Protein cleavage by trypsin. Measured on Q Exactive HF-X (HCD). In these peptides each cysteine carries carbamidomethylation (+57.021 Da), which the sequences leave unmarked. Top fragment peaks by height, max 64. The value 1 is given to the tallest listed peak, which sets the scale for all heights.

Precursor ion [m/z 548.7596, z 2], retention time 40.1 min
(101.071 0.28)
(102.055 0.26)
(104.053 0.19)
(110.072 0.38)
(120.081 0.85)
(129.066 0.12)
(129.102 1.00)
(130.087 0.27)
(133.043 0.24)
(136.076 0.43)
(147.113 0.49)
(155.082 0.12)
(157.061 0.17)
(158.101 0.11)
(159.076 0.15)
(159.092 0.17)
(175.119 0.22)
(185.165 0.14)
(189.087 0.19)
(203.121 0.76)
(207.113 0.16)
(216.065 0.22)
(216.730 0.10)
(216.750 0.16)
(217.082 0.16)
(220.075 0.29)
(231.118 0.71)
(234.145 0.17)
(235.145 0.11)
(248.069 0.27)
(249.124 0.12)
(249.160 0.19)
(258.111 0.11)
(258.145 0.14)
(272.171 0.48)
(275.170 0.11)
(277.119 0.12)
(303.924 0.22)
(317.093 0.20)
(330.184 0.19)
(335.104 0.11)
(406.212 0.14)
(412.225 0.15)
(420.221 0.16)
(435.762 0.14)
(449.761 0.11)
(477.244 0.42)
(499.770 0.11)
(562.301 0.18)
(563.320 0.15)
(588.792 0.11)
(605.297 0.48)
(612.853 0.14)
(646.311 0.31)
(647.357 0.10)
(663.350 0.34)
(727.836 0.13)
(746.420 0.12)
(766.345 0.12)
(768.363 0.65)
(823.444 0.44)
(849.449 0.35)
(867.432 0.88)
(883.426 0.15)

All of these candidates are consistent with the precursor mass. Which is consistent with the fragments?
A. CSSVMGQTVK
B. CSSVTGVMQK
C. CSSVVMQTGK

Selected: B, CSSVTGVMQK.

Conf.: near certain
Ion assignments: immonium Q 101.071; immonium M 104.053; y1-H2O 129.102; y1-NH3 130.087; a1 133.043; y1 147.113; a2 220.075; b2 248.069; y2-NH3 258.145; y2 275.170; b3-H2O 317.093; b3 335.104; y3 406.212; y5 562.301; y6 663.350; y8 849.449
Another precursor seems to contribute: MVVYQGGTSR/2 at m/z 549.28, with y1 175.119; b2 231.118; b3 330.184; y4 420.221; y5 477.244; y6 605.297; y7 768.363; y8 867.432